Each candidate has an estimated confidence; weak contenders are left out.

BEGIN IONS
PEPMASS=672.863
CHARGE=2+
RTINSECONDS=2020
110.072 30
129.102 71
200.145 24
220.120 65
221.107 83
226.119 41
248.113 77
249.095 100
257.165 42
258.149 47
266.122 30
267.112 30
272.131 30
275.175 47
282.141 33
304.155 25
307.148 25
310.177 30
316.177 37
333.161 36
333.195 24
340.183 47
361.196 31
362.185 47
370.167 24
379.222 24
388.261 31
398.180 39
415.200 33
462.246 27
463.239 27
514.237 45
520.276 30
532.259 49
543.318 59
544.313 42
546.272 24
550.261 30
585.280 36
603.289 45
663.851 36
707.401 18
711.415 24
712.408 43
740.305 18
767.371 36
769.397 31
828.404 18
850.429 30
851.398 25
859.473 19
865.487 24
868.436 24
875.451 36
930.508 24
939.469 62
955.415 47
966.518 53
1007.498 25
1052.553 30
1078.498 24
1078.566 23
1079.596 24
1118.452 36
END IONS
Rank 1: QHLTSAFTAIQK - 99%
Theoretical neutral mass: 1343.7197 Da | Intensity explained: 41% | Protein: Coiled-coil domain containing 30 (Ccdc30, A0A571BEJ8) | Taxon: Mus musculus | Residues whose order the peaks leave open: Q1-H2, S5-A6, F7-A9, Q11-K12
Peaks accounted for:
immonium H: 110.072
y1-H2O: 129.102
b2-H2O: 248.113
b2-NH3: 249.095
y2-NH3: 258.149
b2: 266.122
y2: 275.175
b3-H2O: 361.196
b3-NH3: 362.185
y3: 388.261
b4-H2O: 462.246
b4-NH3: 463.239
y5-NH3: 543.318
b5-NH3: 550.261
precursor-H2O^2+: 663.851
y6: 707.401
b7-H2O: 767.371
y8: 865.487
b8-H2O: 868.436
b9-H2O: 939.469
y9: 966.518
b10-H2O: 1052.553
y10: 1079.596

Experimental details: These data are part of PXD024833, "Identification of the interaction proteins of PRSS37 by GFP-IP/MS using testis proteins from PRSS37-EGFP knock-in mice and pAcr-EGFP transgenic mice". The sample was sourced from Mus musculus. Cleaved with trypsin. Which instrument? TripleTOF 5600.